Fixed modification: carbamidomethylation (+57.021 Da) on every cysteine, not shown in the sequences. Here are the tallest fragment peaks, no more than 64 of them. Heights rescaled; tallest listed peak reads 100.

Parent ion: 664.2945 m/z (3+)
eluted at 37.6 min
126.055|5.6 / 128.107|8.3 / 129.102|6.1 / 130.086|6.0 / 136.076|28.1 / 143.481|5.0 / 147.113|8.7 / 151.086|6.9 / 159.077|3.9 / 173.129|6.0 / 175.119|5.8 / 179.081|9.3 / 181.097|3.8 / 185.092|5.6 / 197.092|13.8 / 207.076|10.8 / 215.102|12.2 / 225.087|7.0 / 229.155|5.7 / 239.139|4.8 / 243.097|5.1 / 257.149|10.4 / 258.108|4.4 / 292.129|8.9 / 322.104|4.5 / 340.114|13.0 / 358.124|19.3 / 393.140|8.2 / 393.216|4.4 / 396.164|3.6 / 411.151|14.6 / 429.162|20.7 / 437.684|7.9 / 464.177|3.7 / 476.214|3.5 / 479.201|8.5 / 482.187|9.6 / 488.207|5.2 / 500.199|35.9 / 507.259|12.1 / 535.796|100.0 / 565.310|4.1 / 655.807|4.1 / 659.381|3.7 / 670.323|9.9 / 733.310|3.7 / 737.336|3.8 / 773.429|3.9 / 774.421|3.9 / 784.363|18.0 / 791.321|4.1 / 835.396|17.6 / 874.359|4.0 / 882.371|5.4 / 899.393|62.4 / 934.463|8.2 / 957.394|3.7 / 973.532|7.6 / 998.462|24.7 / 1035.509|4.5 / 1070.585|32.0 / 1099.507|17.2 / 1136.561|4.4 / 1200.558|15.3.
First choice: (+42.01)-EADAAYQTTVDNYNM(+15.99)VK [0.80]
Neutral mass: 1989.862 Da
Matched peaks: 129.10 y1-H2O | 130.09 y1-NH3 | 136.08 immonium Y | 147.11 y1 | 215.10 a2 | 225.09 b2-H2O | 229.16 y2-NH3 | 243.10 b2 | 258.11 internal-ADA | 292.13 internal-YQ | 340.11 b3-H2O | 358.12 b3 | 393.14 internal-DNY | 393.22 y3 | 411.15 b4-H2O | 429.16 b4 | 482.19 b5-H2O | 500.20 b5 | 507.26 y4 | 655.81 y11-H2O++ | 670.32 y5 | 737.34 y12-H2O++ | 784.36 y6 | 791.32 b7 | 835.40 y7-CH4SO | 874.36 b8-H2O | 882.37 y7-NH3 | 899.39 y7 | 934.46 y8-CH4SO | 998.46 y8 | 1035.51 y9-CH4SO | 1099.51 y9 | 1136.56 y10-CH4SO | 1200.56 y10

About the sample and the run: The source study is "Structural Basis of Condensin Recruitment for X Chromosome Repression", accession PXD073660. The biological material was derived from Caenorhabditis elegans. Sample conditions: treatment: BS3 cross-linking; dose: 0.5 mM BS3; extract: in-gel trypsin digest of cross-linked bands. Proteins were digested with trypsin. Acquisition instrument: Orbitrap Ascend.